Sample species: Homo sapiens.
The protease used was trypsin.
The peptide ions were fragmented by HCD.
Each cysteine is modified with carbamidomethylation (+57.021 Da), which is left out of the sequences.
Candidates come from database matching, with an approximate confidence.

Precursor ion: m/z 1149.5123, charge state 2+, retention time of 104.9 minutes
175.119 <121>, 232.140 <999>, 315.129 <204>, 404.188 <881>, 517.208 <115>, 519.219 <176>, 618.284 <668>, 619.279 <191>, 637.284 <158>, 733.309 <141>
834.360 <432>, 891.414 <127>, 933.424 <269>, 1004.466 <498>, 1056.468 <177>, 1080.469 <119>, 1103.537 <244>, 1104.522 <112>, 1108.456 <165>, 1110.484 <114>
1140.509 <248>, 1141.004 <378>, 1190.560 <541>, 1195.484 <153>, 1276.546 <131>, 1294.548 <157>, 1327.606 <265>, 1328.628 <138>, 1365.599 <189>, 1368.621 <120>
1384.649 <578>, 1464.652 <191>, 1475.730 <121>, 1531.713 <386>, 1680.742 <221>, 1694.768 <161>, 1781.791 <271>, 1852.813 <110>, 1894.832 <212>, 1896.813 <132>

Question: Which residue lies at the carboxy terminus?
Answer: Arginine, written R.

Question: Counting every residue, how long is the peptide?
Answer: Its length is 22 residues.

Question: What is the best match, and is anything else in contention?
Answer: GEQMASYFGHSVAVTDVN[+0.9840]GDGR (99%)

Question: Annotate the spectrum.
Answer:
y2: 232.140
y4: 404.188
y6: 618.284
y14: 1384.649
y12: 1190.560
y10: 1004.466
y8: 834.360
y15: 1531.713
precursor-NH3(2+): 1141.004
y17: 1781.791
y9: 933.424
y13: 1327.606
precursor-H2O(2+): 1140.509
y11: 1103.537
b16: 1680.742
b18: 1894.832
b3: 315.129
b14: 1464.652
b13: 1365.599
y20(2+): 1056.468
y5: 519.219
b10: 1108.456
y16: 1694.768
b12: 1294.548
b11: 1195.484
y7: 733.309
b12-H2O: 1276.546
y17(2+): 891.414
y1: 175.119
b5: 517.208
y18: 1852.813